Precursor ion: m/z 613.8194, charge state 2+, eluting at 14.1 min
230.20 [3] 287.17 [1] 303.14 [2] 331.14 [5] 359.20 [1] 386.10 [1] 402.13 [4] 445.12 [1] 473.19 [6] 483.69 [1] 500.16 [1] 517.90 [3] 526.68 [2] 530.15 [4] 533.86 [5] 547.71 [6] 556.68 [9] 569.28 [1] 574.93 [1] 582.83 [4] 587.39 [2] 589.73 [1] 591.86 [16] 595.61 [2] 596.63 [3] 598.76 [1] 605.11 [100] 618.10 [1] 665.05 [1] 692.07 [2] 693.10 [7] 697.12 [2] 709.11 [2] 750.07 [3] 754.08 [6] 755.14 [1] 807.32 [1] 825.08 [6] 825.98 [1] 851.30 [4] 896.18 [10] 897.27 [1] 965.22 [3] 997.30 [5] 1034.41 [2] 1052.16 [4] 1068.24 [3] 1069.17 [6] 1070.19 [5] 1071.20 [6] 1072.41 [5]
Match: [TMT6plex]-TAAGYGTNSR, probability 0.99
Mods: a TMT 6/10/11-plex tag on the N-terminus
Calculated monoisotopic mass: 1225.6254 Da
Precursor error: -0.9 ppm
Cleavages seen: 9 of 9
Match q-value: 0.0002
Protein: Ephrin type-A receptor 3 (Epha3, P29319)
Protein positions: 512-521
Fragment assignments: y9 (896.18), b5 (693.10), b3 (473.19), y8 (825.08), y7 (754.08), y5 (533.86), b1 (331.14), b7 (851.30), b2 (402.13), b9 (1052.16), b4 (530.15), b8 (965.22), b6 (750.07), y8 M+1 (825.98), y9 M+1 (897.27), y7 M+1 (755.14)

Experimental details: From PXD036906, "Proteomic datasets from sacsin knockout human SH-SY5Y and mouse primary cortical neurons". The sample was obtained from Mus musculus. Proteolysis was carried out with trypsin. These are CID spectra. MS2 resolution: low (0.5 m/z tolerance).